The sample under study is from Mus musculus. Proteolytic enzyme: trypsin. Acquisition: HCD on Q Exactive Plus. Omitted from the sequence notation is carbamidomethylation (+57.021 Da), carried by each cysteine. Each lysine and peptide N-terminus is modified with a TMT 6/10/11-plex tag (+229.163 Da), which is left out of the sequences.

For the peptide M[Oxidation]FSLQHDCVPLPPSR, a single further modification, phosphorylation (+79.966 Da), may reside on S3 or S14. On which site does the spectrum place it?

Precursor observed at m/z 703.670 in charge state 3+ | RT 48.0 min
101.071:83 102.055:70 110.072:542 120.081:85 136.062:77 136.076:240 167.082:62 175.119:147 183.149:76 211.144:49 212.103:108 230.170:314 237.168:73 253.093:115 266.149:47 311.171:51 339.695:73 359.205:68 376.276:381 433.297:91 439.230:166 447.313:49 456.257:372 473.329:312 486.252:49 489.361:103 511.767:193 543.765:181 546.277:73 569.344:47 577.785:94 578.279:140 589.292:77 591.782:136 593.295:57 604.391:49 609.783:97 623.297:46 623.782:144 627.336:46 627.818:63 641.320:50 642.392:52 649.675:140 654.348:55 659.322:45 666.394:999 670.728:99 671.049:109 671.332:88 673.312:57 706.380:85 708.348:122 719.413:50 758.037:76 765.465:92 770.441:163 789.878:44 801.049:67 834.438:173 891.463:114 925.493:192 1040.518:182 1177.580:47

Take y4 at 456.257, y6 at 666.394 and y8 at 925.493: this evidence fits S3 and not S14. Modification site S3, peptide M[Oxidation]FS[Phospho]LQHDCVPLPPSR.

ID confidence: 99%
What each peak is:
m/z 101.071: imm. Q
m/z 110.072: imm. H
m/z 120.081: imm. F
m/z 175.119: y1
m/z 183.149: internal PL-CO
m/z 211.144: internal PL
m/z 230.170: cleaved tag
m/z 253.093: internal HD
m/z 359.205: y3
m/z 439.230: y4-NH3
m/z 456.257: y4
m/z 486.252: b6-H3PO4++
m/z 543.765: b7-H3PO4++
m/z 569.344: y5
m/z 589.292: y10++
m/z 593.295: b3-H3PO4
m/z 623.782: b8-H3PO4++
m/z 666.394: y6
m/z 673.312: b9-H3PO4++
m/z 706.380: b4-H3PO4
m/z 765.465: y7
m/z 834.438: b5-H3PO4
m/z 925.493: y8
m/z 1040.518: y9
m/z 1177.580: y10